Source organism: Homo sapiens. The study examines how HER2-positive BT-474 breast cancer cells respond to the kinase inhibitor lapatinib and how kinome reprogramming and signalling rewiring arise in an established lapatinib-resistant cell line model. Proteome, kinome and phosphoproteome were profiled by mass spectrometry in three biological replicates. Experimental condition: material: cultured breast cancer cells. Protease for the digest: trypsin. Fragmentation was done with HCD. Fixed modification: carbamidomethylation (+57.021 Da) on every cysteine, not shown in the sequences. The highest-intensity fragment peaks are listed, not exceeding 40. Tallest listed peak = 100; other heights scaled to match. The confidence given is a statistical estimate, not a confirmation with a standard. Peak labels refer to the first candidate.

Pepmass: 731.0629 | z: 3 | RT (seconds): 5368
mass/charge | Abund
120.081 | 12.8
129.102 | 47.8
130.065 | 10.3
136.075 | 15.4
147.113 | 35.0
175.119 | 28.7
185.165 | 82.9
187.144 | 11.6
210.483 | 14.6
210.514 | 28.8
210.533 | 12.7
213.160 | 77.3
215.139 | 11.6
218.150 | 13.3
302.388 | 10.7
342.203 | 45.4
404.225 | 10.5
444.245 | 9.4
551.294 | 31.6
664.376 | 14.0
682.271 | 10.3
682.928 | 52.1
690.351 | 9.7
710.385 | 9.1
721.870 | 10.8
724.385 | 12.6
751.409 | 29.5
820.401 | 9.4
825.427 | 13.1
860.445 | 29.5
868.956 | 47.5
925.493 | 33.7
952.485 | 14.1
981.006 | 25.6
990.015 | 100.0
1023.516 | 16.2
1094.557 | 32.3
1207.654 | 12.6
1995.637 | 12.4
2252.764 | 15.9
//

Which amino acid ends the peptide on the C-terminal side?
Arginine [R].

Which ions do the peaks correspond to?
120.081 immonium F, 175.119 y1, 185.165 a2, 213.160 b2, 342.203 b3, 404.225 y3, 551.294 y4, 664.376 y5, 724.385 b7-H2O, 751.409 y6, 825.427 y15(2+), 860.445 y16-NH3(2+), 868.956 y16(2+), 925.493 y17(2+), 952.485 y8, 981.006 y18-H2O(2+), 990.015 y18(2+), 1023.516 y9, 1094.557 y10, 1207.654 y11

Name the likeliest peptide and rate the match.
IVELSEANKLAANSSLFTQR (confident)

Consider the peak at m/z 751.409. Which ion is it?
At m/z 751.409 the ion is y6, which denotes the last 6 residues (SLFTQR), charge 1+.